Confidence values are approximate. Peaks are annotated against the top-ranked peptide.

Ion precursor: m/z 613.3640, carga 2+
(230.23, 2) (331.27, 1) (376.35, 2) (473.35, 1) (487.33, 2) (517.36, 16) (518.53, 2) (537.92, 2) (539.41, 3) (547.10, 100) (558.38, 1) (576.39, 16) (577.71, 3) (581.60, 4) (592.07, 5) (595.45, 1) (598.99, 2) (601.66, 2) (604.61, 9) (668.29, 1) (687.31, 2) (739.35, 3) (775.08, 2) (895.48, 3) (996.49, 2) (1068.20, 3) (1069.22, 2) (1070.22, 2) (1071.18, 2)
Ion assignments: 376.35 [y1+ +K(tmt)]; 539.41 [y2+ +Y]; 739.35 [y4+ +AE]; 895.48 [y6+ +GV]; 558.38 [b4+]; 687.31 [b5+ +E]; 604.61 [prec-H2O++]
Possible sequences:
1) (tmt)-TGVAEYK(tmt) | 90%
Calculated monoisotopic mass: 1224.7120 Da
Error: +1.2 ppm
Explained intensity: 11%
From protein: Centromere protein I (CENPI, Q92674)
Residues: 671-677
Organism: Homo sapiens
Measured neutral mass: 1224.713 Da
Order not fixed by the main ion series: G2-V3

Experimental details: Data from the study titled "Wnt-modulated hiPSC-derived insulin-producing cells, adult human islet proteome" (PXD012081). Sample: Homo sapiens. The sample: run type: fraction series; material: hiPSC-derived pancreatic endocrine cells and adult pancreatic islets (mixed in TMT pool); extract: basic pH reversed-phase peptide fraction. Protease for the digest: trypsin. Instrument: Orbitrap Fusion; fragmentation: CID. Low-resolution MS/MS; allow 0.5 m/z on fragment masses.